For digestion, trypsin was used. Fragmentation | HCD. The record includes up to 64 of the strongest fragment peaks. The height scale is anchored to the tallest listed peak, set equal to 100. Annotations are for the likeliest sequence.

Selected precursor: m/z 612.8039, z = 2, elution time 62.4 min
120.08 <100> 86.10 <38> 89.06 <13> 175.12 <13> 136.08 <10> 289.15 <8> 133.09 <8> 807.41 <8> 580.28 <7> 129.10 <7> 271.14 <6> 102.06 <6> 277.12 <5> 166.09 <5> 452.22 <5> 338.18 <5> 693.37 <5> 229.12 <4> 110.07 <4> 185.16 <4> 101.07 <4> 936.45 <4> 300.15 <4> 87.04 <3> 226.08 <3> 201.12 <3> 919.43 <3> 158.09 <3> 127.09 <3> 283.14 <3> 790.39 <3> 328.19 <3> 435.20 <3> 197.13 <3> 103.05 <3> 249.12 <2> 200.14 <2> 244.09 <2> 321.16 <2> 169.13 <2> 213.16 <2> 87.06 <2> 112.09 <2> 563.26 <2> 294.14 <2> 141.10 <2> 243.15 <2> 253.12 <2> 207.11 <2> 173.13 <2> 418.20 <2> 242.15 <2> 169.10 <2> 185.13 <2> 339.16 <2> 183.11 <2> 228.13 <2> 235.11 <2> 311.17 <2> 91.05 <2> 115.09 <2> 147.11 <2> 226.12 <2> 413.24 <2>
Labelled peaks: -
Peptide: no reliable match